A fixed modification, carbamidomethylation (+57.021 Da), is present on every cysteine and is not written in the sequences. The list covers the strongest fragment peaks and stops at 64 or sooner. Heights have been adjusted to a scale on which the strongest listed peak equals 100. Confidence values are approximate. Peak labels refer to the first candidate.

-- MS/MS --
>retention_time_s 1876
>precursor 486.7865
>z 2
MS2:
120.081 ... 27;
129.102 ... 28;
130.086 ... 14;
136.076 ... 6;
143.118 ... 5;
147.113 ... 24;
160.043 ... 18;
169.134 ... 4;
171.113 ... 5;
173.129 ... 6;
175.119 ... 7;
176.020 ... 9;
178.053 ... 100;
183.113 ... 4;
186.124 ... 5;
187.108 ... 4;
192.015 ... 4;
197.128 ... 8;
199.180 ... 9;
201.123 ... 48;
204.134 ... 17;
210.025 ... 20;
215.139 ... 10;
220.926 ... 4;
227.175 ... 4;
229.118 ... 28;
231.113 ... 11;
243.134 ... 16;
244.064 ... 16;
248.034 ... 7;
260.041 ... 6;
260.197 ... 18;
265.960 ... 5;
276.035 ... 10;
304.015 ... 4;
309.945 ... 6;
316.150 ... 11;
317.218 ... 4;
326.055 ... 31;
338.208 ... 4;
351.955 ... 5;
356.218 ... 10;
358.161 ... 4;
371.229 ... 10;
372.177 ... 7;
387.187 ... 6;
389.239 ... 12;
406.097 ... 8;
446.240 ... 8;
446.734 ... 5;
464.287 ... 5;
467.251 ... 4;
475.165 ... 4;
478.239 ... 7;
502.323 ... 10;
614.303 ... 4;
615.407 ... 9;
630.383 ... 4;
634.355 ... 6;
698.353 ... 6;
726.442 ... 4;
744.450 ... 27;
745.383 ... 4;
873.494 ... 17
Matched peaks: 147.113 is y1 +K; 260.197 is y2 +I; 389.239 is y3 +E; 502.323 is y4 +I; 615.407 is y5 +L; 744.450 is y6 +E; 873.494 is y7 +E; 229.118 is b2 +VE; 358.161 is b3 +E; 129.102 is y1-H2O; 130.086 is y1-NH3; 371.229 is y3-H2O; 726.442 is y6-H2O; 201.123 is a2; 338.208 is internal ELI-H2O; 356.218 is internal ELI; 372.177 is internal EEL
Candidate peptides:
1. VEELIEIK - near certain
Error: +4.7 ppm | Matched intensity: 36% | Protein's organism: Homo sapiens | Observed mass: 971.558 Da

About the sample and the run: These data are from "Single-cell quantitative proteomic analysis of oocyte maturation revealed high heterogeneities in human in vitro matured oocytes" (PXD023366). The sample analysed here came from Homo sapiens. Single oocytes lysed in RapiGest, reduced with DTT, alkylated with iodoacetamide, digested with trypsin, desalted on StageTips; label-free LC-MS/MS on a Q Exactive HF. The sample: material: oocyte (single cell); time: germinal vesicle stage; treatment: none (immature). Protein digestion was performed with trypsin. Instrument and fragmentation method: Q Exactive HF, HCD.